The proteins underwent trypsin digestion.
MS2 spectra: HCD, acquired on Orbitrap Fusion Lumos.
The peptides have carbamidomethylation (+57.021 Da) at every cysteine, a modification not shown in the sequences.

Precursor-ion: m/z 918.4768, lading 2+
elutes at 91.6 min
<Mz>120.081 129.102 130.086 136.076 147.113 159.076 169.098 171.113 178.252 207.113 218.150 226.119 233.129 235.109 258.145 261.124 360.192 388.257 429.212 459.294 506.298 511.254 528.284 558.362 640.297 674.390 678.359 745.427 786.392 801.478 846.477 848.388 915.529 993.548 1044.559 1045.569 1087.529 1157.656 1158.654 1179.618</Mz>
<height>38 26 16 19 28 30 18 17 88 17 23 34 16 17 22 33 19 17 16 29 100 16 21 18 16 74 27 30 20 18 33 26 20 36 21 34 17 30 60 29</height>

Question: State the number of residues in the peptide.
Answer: The peptide has 17 residues.

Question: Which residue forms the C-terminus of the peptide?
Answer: K, that is, lysine.

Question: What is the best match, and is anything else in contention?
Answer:
* VSGLGNEWFTAPAPYVK, probability 0.90

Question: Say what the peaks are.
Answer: 120.081: imm(F); 129.102: y1-H2O+; 130.086: y1-NH3+; 136.076: imm(Y); 147.113: y1+; 169.098: b2-H2O+; 171.113: internal-GL; 226.119: b3-H2O+; 233.129: internal-PY-CO; 258.145: internal-SGL; 261.124: internal-PY; 360.192: internal-PYV; 429.212: internal-PAPY; 506.298: y4+; 511.254: b6-NH3+; 528.284: b6+; 640.297: b7-NH3+; 674.390: y6+; 745.427: y7+; 846.477: y8+; 993.548: y9+; 1179.618: y10+